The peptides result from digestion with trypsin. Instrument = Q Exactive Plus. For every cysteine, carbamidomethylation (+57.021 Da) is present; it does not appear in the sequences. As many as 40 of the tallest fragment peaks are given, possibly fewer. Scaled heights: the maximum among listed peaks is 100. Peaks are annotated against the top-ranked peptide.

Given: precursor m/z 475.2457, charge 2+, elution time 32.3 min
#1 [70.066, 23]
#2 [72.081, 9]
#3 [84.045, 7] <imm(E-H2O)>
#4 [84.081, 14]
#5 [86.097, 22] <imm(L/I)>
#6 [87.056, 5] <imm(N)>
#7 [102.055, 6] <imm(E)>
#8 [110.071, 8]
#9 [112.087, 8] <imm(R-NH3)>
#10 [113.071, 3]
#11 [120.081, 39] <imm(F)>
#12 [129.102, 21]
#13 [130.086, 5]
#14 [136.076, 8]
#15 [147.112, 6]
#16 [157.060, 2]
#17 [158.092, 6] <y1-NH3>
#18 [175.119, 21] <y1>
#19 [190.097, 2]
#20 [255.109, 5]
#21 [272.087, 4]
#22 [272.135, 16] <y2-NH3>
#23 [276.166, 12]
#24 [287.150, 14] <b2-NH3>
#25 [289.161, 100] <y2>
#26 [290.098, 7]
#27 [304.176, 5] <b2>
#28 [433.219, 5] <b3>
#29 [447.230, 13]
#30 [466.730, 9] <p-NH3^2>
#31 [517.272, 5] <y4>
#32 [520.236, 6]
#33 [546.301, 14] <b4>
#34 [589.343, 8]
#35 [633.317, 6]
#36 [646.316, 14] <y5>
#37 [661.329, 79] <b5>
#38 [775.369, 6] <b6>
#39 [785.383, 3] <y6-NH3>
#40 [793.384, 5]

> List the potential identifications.
FRELDNR (confidence 99%)

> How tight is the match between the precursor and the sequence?
A theoretical m/z of 475.2461 puts the error at -0.9 ppm.